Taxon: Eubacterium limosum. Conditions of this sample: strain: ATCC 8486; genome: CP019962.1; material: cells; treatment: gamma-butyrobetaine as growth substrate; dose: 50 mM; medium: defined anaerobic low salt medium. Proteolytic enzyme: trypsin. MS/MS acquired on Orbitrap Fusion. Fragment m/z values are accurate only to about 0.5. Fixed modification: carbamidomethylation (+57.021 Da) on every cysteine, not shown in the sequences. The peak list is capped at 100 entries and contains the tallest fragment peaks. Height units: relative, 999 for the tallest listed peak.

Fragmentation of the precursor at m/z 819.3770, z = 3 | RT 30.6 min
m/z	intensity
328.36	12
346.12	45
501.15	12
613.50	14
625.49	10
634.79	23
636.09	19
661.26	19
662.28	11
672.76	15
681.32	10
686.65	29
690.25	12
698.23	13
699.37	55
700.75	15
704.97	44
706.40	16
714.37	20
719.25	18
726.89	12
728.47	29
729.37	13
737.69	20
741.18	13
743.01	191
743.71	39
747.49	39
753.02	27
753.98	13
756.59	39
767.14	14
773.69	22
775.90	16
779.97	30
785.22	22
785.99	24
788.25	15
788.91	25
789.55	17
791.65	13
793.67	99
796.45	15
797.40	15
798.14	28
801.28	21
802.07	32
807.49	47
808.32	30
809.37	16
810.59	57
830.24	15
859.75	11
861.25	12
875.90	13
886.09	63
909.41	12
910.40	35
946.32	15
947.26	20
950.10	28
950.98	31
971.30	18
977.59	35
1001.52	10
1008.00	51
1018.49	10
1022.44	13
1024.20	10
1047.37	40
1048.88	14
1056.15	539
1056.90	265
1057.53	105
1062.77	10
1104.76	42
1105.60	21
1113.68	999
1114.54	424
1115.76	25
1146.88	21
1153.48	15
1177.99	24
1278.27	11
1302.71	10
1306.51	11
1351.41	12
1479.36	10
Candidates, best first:
  TEDPDQFIIEYKDDATAGNGEK - 99%
Chemical formula: C105H158N26O42
Theoretical neutral mass: 2455.1027 Da
Precursor error: +2.6 ppm
Intensity explained: 49%
Bond coverage: 10 of 21
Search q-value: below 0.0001
Source protein: Phosphoribosylaminoimidazole-succinocarboxamide synthase (purC, A0AAC9QVI7)
Neutral mass: 2455.109 Da
Marked peaks: 346.12 -> b3 | 634.79 -> y12++ | 699.37 -> y13++ | 743.01 -> y20+++ | 747.49 -> y8 | 785.99 -> y21+++ | 788.91 -> b13-H2O++ | 798.14 -> b13++ | 886.09 -> y16++ | 950.10 -> y17++ | 977.59 -> y10 | 1056.15 -> y19++ | 1104.76 -> y20-H2O++ | 1113.68 -> y20++ | 1177.99 -> y21++